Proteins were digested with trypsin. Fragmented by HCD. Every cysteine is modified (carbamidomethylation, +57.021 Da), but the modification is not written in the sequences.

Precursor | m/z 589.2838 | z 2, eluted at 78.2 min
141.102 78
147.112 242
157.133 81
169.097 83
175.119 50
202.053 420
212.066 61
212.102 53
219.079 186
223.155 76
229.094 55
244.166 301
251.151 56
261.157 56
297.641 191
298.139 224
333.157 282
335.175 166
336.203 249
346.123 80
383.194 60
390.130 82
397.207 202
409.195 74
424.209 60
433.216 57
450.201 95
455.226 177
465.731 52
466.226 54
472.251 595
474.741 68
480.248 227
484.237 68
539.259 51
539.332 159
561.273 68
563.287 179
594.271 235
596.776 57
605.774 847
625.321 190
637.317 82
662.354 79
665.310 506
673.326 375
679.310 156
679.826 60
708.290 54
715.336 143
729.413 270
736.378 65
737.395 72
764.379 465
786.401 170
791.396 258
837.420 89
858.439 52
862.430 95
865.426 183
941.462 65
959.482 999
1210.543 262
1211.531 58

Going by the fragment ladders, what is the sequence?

Taking the precursor at m/z 589.2838 with its charge of 2+, we get a neutral mass of 1176.553 Da.

The y-ion series, read from the C-terminus, with a start of 19.018 (water plus a proton):
y1 147.112: +128.094 = K
y3 335.175: +188.063 = a mass that would fit G + M, or S + T
y4 450.201: +115.026 = D
y5 563.287: +113.086 = L/I
y6 662.354: +99.067 = V
y7 791.396: +129.042 = E
y8 862.430: +71.034 = A
y9 959.482: +97.052 = P
Intact peptide (MH+) less the final y ion: 218.08 = a mass that would fit A + M(+15.99), or M + S

These singly charged ions give only part of the sequence: [218.08 Da]PAEVLD[188.063 Da]K. L stands for leucine or isoleucine, which have the same mass.

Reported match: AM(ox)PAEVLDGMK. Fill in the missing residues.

- AM(ox): calculated 218.073, observed 218.08
- GM: calculated 188.062, observed 188.063
Its calculated mass is 1176.552 Da, and the precursor gives 1176.553.

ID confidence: very strong
Interpreted peaks: 959.482: y9, 791.396: y7, 147.112: y1, 480.248: y9++, 298.139: int. PAE, 397.207: int. PAEV, 625.321: int. PAEVLD, 219.079: b2, 563.287: y5, 335.175: y3, 862.430: y8, 450.201: y4, 662.354: y6, 941.462: y9-H2O